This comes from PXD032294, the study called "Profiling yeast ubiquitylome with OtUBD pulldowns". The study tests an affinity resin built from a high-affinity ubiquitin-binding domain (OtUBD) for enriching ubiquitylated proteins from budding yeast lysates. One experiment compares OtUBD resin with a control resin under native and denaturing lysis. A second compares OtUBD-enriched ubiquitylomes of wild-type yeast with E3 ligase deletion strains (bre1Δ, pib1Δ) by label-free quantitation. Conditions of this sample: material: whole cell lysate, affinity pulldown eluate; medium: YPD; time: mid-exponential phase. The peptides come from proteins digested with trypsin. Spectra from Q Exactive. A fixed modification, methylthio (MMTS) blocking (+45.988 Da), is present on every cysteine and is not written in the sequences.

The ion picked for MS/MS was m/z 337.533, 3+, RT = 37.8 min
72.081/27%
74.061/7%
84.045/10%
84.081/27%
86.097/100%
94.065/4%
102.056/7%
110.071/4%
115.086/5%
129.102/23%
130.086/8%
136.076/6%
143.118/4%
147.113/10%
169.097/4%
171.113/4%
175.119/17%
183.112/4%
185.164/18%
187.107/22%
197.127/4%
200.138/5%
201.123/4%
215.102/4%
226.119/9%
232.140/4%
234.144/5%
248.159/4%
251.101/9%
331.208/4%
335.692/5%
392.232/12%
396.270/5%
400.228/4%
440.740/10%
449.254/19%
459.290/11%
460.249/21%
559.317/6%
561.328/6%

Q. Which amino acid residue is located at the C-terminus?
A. Arginine, symbol R.

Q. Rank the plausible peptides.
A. LNLNRPQR 99%

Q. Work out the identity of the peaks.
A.
ion	m/z
y1	175.119
y3	400.228
y5^2	335.692
y6^2	392.232
y7^2	449.254
y7-NH3^2	440.740
a2	200.138
imm(Q-NH3)	84.045
imm(L/I)	86.097

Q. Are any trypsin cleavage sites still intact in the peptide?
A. It has none.